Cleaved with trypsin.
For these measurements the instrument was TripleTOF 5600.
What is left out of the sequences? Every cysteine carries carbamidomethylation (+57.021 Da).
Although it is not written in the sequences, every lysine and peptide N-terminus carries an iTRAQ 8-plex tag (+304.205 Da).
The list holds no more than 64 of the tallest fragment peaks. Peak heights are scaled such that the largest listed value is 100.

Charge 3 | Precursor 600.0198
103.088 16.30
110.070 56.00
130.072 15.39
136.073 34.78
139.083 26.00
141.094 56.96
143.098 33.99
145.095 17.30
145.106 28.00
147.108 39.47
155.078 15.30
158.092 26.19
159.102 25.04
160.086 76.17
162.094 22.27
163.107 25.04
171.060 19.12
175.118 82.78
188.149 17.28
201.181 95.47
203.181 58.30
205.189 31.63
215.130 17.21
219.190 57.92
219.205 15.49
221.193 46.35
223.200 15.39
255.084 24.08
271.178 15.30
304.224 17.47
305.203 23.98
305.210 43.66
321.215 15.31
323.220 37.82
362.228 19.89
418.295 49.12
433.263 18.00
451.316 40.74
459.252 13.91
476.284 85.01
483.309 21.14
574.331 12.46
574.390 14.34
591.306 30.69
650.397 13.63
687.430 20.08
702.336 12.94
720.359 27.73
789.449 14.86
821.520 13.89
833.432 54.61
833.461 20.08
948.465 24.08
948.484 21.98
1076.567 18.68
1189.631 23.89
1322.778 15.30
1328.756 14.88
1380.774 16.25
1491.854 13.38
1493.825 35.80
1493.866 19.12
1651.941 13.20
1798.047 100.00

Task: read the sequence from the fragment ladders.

For the precursor at m/z 600.0198 in charge state 3+, the neutral mass is 1797.038 Da.

y series, read from the C-terminus, starting from water plus a proton (19.018):
y1 175.118: +156.100 = R
y? 476.284: +301.166 = a stretch that the mass alone does not identify
y? 591.306: +115.022 = D
y? 720.359: +129.053 = E
y? 833.432: +113.073 = L/I
y? 948.465: +115.033 = D
y? 1380.774: +432.309 = K(+304.21)
Difference between MH+ and the last y ion: 417.27 = L/I with the terminal +304.21

For the b series, read from the N-terminus and start from a proton (1.007):
b1 418.295: +417.288 = L/I with the terminal +304.21
b? 1322.778: +904.483 = a stretch that the mass alone does not identify

Combined: LKDLED<gap 301.166>R. These steps give only the mass of each gap. L = Leu or Ile.

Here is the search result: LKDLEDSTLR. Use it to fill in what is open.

301.166: STL, 301.164 by calculation
The peptide's calculated mass is 1797.046 Da.

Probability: 0.99
Identified fragments: y1-17 = 158.09, y1 = 175.12, y2-17 = 271.18, intact tag = 305.21, b1 = 418.30, y4-17 = 459.25, y4 = 476.28, b3^2+ = 483.31, y5 = 591.31, y6-18 = 702.34, y6 = 720.36, y7 = 833.43, y8 = 948.47, b6 = 1322.78, y9 = 1380.77, b8-17 = 1493.83, precursor = 1798.05